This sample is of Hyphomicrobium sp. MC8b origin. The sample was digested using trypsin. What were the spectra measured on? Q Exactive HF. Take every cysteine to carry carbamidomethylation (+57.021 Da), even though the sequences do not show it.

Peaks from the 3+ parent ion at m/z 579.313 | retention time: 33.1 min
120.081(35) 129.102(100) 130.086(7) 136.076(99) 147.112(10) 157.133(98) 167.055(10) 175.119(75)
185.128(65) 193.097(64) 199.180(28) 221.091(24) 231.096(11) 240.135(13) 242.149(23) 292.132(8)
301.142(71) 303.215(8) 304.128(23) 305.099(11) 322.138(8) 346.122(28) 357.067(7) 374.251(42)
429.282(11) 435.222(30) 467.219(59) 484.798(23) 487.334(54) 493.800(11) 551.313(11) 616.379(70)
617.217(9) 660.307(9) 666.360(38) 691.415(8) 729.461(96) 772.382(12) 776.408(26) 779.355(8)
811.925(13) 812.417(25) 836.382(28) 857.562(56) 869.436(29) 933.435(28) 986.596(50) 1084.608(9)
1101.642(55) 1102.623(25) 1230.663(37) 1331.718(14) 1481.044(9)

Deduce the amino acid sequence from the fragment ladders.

Since the precursor at m/z 579.313 has charge 3+, its neutral mass is 1734.917 Da.

Starting from water plus a proton (19.018), the y series reads from the C-terminus:
y1 175.119: +156.101 = R
y2 303.215: +128.096 = K
y3 374.251: +71.036 = A
y4 487.334: +113.083 = L/I
y5 616.379: +129.045 = E
y6 729.461: +113.082 = L/I
y7 857.562: +128.101 = K
y8 986.596: +129.034 = E
y9 1101.642: +115.046 = D
y11 1331.718: +230.076 = a gap that may be E + T (this step gives no order)
Delta (MH+ - last y): 404.21 = residues left unassigned

Starting from a proton (1.007), the b series reads from the N-terminus:
b2 185.128: +184.121 = a gap that may be A + L/I (this step gives no order)
b3 242.149: +57.021 = G

Joining the ladders at b 242.149 and y 1331.718: 163.06 = Y

Together the steps give [184.121 Da]GY[230.076 Da]DEKLELAKR, with each open stretch written as its mass. I and L are not distinguished.

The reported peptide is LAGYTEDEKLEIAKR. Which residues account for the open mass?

184.121 Da is LA, whose residues add up to 184.121.
230.076 Da is TE, whose residues add up to 230.090.
Peptide mass: 1734.915 Da (calculated).

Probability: 99%
Explained peaks: imm(Y) at 136.08 | a2 at 157.13 | y6 at 729.46 | y1 at 175.12 | y5 at 616.38 | b2 at 185.13 | int GY-CO at 193.10 | y7 at 857.56 | y9 at 1101.64 | y4 at 487.33 | y8 at 986.60 | y3 at 374.25 | y11++ at 666.36 | y10 at 1230.66 | int TED at 346.12 | y13++ at 776.41 | int GY at 221.09 | b3 at 242.15 | int GYT-H2O at 304.13 | y8-H2O++ at 484.80 | y11 at 1331.72 | y14++ at 811.93 | y8++ at 493.80 | y9++ at 551.31 | int TE at 231.10 | y7++ at 429.28 | y9-NH3 at 1084.61 | int GYT at 322.14 | y2 at 303.22